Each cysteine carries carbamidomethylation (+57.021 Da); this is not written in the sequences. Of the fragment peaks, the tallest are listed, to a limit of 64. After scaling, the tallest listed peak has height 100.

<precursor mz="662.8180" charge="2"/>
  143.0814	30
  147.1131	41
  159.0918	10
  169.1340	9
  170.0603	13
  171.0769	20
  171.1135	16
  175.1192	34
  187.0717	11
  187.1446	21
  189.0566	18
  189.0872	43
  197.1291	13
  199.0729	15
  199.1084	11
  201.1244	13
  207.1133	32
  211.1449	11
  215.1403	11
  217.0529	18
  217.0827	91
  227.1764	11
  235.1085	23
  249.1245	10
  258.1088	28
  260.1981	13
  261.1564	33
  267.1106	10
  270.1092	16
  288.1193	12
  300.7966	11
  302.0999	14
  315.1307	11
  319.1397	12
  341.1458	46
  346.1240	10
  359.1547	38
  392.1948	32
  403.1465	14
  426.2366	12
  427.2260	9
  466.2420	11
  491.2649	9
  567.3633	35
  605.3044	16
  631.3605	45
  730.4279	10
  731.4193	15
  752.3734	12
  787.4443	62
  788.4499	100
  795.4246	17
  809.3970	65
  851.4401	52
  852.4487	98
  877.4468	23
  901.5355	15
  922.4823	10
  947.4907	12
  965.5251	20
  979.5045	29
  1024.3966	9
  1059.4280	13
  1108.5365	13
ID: TDEGLGFNVMGGK
ID confidence: highly likely
Mods: none | Formula: C56H89N15O20S | Precursor mass error: +6.4 ppm | Bond coverage: 10 of 12 | Source protein: Protein lin-7 homolog A (Lin7a, Q9Z250) | Location: 114-126 | Observed mass: 1323.621 Da
Explained peaks:
147.1131  y1
189.0872  a2
199.0729  b2-H2O
217.0827  b2
261.1564  y3
302.0999  int DEG
319.1397  int GFN
346.1240  b3
392.1948  y4
403.1465  b4
491.2649  y5
605.3044  y6
752.3734  y7
809.3970  y8
922.4823  y9
979.5045  y10
1108.5365  y11
Apparently also in the isolation window: AADTIGYPVM[Oxidation]IR (2+), giving b2 143.0814, y1 175.1192, b3 258.1088, b4 359.1547, y5 631.3605, y7 851.4401

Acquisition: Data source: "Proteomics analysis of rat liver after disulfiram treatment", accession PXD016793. organism=Rattus norvegicus. Recorded for this sample: strain: Sprague-Dawley; material: liver; treatment: disulfiram; dose: 100 mg/kg body weight; medium: standard diet; time: 12 weeks. The proteins had been digested by trypsin. Run on Q Exactive, fragmented with HCD.